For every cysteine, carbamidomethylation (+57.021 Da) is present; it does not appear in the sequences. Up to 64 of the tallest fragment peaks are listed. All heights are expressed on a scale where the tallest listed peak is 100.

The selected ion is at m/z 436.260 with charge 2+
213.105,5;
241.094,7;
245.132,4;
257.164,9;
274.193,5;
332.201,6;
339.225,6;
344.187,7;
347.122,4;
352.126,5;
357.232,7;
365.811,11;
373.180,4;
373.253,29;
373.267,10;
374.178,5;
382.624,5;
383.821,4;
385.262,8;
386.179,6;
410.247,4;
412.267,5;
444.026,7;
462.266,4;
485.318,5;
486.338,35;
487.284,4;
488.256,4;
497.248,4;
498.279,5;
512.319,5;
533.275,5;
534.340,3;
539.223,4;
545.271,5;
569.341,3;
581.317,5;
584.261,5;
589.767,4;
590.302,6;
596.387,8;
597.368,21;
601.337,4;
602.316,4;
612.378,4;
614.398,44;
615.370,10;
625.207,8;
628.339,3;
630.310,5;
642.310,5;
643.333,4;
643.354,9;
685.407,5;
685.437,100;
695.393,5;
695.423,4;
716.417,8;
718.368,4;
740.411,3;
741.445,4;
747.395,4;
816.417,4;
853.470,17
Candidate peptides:
- WAQLVVR | 99%
Modifications: none | Calculated monoisotopic mass: 870.5076 Da | Cleavages seen: 5 of 6 | Source protein: Aminopeptidase N (CCNA_03680, A0A0H3CCT8) | Species: Caulobacter vibrioides | Specificity: one end was not made by the enzyme
Fragment ions: 257.16 (y2-NH3) | 274.19 (y2) | 373.25 (y3) | 386.18 (b3) | 486.34 (y4) | 581.32 (b5-NH3) | 597.37 (y5-NH3) | 614.40 (y5) | 685.44 (y6)

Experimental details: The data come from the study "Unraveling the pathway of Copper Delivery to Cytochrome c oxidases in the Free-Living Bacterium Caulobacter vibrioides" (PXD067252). Species sampled: Caulobacter vibrioides NA1000. Conditions of this sample: strain: NA1000; material: whole cells. Protein digestion was performed with trypsin. The instrument used was timsTOF Pro.